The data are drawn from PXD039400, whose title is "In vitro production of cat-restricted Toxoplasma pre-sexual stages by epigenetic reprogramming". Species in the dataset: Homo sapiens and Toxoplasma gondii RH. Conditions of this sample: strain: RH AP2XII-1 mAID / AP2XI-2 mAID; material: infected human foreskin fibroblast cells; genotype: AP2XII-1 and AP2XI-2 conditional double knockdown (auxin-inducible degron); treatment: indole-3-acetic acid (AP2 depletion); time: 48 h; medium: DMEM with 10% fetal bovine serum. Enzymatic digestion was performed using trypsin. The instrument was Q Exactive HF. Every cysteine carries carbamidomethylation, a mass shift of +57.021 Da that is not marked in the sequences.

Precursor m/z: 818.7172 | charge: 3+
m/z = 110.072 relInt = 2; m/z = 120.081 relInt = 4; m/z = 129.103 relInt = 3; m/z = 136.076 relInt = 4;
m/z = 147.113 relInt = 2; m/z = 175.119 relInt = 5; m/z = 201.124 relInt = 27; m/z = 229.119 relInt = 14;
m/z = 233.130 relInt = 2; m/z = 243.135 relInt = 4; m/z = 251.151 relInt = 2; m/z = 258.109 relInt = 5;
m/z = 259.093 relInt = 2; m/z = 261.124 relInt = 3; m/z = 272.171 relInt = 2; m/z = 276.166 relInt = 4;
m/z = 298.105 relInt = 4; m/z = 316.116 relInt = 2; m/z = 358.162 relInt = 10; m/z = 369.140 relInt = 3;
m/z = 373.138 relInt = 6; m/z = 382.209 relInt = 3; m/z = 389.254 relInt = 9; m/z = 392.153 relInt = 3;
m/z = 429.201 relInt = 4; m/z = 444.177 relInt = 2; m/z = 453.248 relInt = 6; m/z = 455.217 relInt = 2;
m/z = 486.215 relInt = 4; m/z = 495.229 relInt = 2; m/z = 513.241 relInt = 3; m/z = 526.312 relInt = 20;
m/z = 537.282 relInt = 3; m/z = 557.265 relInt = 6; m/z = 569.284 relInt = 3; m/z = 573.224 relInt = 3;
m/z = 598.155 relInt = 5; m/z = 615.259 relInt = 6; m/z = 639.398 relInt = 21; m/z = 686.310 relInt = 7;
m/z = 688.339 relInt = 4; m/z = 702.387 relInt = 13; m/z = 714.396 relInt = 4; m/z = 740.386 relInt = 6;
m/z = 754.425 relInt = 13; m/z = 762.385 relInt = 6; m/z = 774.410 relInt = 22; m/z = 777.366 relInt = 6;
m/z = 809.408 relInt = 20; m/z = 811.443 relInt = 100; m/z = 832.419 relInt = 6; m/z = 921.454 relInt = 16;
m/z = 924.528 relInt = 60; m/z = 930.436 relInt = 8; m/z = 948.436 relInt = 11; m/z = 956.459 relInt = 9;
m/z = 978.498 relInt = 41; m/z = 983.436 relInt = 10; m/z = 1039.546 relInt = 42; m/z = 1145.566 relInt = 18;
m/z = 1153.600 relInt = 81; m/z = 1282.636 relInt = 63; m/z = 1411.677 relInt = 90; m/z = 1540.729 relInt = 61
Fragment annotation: 175.119 y1, 276.166 y2, 389.254 y3, 526.312 y4, 639.398 y5, 754.425 y6, 811.443 y7, 924.528 y8, 1039.546 y9, 1153.600 y10, 1282.636 y11, 1411.677 y12, 1540.729 y13, 229.119 b2, 358.162 b3, 429.201 b4, 615.259 b6, 686.310 b7, 201.124 a2, 243.135 LE internal, 251.151 IH internal, 258.109 ADA internal, 259.093 EE internal, 298.105 EAD-H2O internal, 316.116 EAD internal, 373.138 EEN internal, 110.072 imm(H)
Proposed sequence: DLEADAADLEEENDIGDIHLTR
Estimated probability: 99%
Modifications: none
Calculated mass: 2453.1194 Da
Precursor error: +4.2 ppm
Matched intensity: 71%
Bonds covered: 18 of 21
Source protein: Maf1 regulator (BN1205_003780, B6KH35)
Position in protein: 434-455
Neutral mass: 2453.130 Da
Residues the ladder does not order: D1-L2, D5-A6, D8-L9